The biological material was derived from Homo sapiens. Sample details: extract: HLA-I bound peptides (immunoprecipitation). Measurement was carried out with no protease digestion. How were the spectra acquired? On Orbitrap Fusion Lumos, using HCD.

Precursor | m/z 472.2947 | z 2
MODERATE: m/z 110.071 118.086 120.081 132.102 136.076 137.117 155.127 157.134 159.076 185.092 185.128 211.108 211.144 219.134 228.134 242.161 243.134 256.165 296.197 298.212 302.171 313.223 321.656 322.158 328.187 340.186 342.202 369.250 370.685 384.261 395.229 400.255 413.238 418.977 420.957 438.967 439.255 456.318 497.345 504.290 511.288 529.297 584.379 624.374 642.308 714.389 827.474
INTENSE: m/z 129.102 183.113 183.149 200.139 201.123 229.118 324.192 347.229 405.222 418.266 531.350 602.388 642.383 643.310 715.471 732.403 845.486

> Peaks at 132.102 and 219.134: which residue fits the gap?
The difference is 87.032, which corresponds to serine (S), residue mass 87.032.

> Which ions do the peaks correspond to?
y1 +L = 132.102 | y2 +S = 219.134 | y3 +K = 347.229 | y4 +A = 418.266 | y5 +L = 531.350 | y6 +A = 602.388 | y7 +I = 715.471 | b2 +EV = 229.118 | b3 +I = 342.202 | b4 +A = 413.238 | y4-H2O = 400.255 | y6-H2O = 584.379 | b2-H2O = 211.108 | b3-H2O = 324.192 | b4-H2O = 395.229 | a2 = 201.123 | internal-IA-CO = 157.134 | internal-IA = 185.128 | internal-AK = 200.139 | internal-ALA = 256.165 | internal-IAL = 298.212 | internal-LAK = 313.223 | internal-IALA = 369.250 | internal-ALAK = 384.261

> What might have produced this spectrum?
EVIALAKSL
Confidence: 99%